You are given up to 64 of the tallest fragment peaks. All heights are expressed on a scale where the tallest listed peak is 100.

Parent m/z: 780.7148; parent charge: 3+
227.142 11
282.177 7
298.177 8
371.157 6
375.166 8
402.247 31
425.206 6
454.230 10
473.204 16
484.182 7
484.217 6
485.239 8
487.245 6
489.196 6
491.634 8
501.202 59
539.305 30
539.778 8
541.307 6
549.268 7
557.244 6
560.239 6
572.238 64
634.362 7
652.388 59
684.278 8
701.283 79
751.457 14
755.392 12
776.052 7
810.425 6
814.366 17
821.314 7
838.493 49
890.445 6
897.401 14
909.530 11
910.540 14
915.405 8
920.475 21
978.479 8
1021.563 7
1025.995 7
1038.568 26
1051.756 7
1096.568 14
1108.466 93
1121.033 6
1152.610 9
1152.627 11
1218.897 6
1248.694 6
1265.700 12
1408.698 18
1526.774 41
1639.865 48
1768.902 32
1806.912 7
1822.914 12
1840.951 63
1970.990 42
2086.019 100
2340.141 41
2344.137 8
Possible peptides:
1. (+26.02)-VEDMAELTC(+57.02)LNEASVLHNLR	85%
Modifications: an acetaldehyde adduct on the N-terminus and carbamidomethylation on C9 | Theoretical neutral mass: 2339.1250 Da | Error: -1.0 ppm | Explained intensity: 67% | Backbone bonds with an ion: 16 of 19 | Measured neutral mass: 2339.123 Da | Order not shown by the fragments: V1-E2, N18-R20
Fragment ions: 227.14 [a_2] | 402.25 [y_3] | 473.20 [a_4] | 501.20 [b_4] | 539.31 [y_4] | 572.24 [b_5] | 652.39 [y_5] | 701.28 [b_6] | 751.46 [y_6] | 814.37 [b_7] | 838.49 [y_7] | 897.40 [b_8-H2O] | 909.53 [y_8] | 915.41 [b_8] | 920.48 [y_16++] | 1038.57 [y_9] | 1152.61 [y_10] | 1265.70 [y_11] | 1408.70 [y_12-NH3] | 1526.77 [y_13] | 1639.87 [y_14] | 1768.90 [y_15] | 1822.91 [y_16-NH3] | 1970.99 [y_17] | 2086.02 [y_18] | 2340.14 [parent]

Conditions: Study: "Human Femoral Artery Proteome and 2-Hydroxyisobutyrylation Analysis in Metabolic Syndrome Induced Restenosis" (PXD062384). Species: Homo sapiens. The peptides come from proteins digested with trypsin. The mass spectrometer was timsTOF Pro. The peak lists were processed by MaxQuant, which moves fragments of known charge to their 1+ m/z.